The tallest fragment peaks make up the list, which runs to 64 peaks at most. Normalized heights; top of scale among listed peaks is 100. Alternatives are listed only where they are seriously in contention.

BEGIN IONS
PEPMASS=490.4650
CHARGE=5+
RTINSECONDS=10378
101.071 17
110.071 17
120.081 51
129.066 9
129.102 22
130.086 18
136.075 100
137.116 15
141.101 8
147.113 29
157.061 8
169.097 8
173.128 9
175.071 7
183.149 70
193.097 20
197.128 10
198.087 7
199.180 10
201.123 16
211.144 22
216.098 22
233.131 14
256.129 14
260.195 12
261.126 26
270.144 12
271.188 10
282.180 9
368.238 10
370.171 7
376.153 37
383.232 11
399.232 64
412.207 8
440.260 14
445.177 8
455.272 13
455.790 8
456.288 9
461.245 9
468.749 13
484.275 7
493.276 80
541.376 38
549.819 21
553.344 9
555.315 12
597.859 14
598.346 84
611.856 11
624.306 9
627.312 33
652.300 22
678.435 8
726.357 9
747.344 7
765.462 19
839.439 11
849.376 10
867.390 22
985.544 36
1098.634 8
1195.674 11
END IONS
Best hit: M[Oxidation]LDLYSQISSVPIGYSHPALLK, 0.99
Modifications: oxidation on M1 | Calculated monoisotopic mass: 2447.2770 Da | Error: +4.7 ppm | Intensity explained: 74% | Backbone bonds with an ion: 12 of 21 | Organism: Homo sapiens | Observed mass: 2447.289 Da | Order not fixed by the main ion series: M1-L2, L4-Y5, S6-Q7, I8-V11, G14-Y15, P18-L20
Assignments: 101.071 is imm. Q; 110.071 is imm. H; 129.102 is y1-H2O; 130.086 is y1-NH3; 136.075 is imm. Y; 141.101 is internal PA-CO; 147.113 is y1; 157.061 is internal SS-H2O; 169.097 is internal PA; 173.128 is internal IS-CO; 175.071 is internal SS; 183.149 is internal PI-CO; 197.128 is b2-CH4SO; 198.087 is internal SQ-H2O; 201.123 is internal IS; 211.144 is internal PI; 216.098 is internal SQ; 233.131 is a2; 260.195 is y2; 261.126 is b2; 271.188 is y5^2; 282.180 is internal PAL; 376.153 is b3; 383.232 is y7^2; 399.232 is y11^3; 484.275 is y9-H2O^2; 493.276 is y9^2; 541.376 is y5; 549.819 is y10^2; 598.346 is y11^2; 624.306 is a5; 652.300 is b5; 678.435 is y6; 765.462 is y7; 849.376 is b7-H2O; 867.390 is b7; 985.544 is y9; 1098.634 is y10; 1195.674 is y11

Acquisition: The sample under study is from Homo sapiens. The proteins had been digested by trypsin. Fragmentation mode: HCD.